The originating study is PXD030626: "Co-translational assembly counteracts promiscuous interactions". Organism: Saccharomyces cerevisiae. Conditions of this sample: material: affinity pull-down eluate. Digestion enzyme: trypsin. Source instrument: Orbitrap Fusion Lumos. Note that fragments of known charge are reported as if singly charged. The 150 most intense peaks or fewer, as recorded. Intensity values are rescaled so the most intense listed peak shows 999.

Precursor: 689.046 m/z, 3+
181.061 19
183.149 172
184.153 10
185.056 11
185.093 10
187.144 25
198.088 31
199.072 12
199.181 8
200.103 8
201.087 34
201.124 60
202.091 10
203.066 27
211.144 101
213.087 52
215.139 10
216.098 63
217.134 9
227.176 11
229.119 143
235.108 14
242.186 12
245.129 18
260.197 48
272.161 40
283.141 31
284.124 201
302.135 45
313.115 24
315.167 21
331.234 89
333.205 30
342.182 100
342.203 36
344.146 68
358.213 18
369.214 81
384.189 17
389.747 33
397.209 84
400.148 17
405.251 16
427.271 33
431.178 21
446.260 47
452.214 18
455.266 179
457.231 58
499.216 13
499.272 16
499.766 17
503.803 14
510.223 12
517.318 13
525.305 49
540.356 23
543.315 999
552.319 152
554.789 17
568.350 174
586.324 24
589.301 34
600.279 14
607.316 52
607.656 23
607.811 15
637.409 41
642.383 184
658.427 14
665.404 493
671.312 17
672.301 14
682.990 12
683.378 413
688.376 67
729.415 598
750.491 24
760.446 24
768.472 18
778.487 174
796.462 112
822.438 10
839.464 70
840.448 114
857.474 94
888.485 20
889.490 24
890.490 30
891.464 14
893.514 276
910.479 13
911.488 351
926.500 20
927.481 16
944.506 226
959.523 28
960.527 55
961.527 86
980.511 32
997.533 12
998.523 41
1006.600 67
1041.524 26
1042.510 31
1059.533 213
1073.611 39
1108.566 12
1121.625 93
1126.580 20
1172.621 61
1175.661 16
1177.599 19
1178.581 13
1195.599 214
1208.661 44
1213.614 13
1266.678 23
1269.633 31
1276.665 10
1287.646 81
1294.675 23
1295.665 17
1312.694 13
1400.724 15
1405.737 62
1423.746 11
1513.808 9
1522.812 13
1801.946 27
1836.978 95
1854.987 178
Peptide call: PIPPFLLDLDSQSVPDALK
Confidence in the match: confident, 99%
Modifications: none | Molecular formula: C96H153N21O29 | Monoisotopic mass: 2064.1143 Da | Share of listed intensity explained: 76% | Backbone bonds with an ion: 15 of 18 | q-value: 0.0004 | Protein match: General transcriptional corepressor TUP1 (TUP1, P16649) | Neutral mass: 2064.116 Da
Peak annotations: y2 260.197 | y3 331.234 | y4 446.260 | y5 543.315 | y5++ 272.161 | y6 642.383 | y7 729.415 | y8 857.474 | y9 944.506 | y10 1059.533 | y11 1172.621 | y12 1287.646 | y13 1400.724 | y14 1513.808 | y17 1854.987 | b2 211.144 | b4 405.251 | b5 552.319 | b6 665.404 | b7 778.487 | b8 893.514 | b9 1006.600 | b10 1121.625 | b11 1208.661 | b13 1423.746 | b14 1522.812 | y2-H2O 242.186 | y5-H2O 525.305 | y8-H2O 839.464 | y8-NH3 840.448 | y9-H2O 926.500 | y9-NH3 927.481 | y10-H2O 1041.524 | y10-NH3 1042.510 | y12-H2O 1269.633 | y15-NH3++ 822.438 | y17-H2O 1836.978 | b13-H2O 1405.737 | a2 183.149 | a6 637.409 | a7 750.491 | precursor-NH3+++ 683.378 | int(DS-H2O) 185.056 | int(PD-CO) 185.093 | int(SQ-H2O) 198.088 | int(LL-CO) 199.181 | int(LD-CO) 201.124 | int(DS) 203.066 | int(PD) 213.087 | int(SQ) 216.098 | int(PF-CO) 217.134 | int(LL) 227.176 | int(LD) 229.119 | int(PF) 245.129 | int(PDA) 284.124 | int(QSV) 315.167 | int(PPF) 342.182 | int(LLD) 342.203 | int(DLD) 344.146 | int(PFL) 358.213 | int(PDAL) 397.209 | int(DLDS) 431.178 | int(IPPF) 455.266 | int(LDLD) 457.231 | int(PPFLL) 568.350 | int(PFLLD) 586.324 | a2 isotope 184.153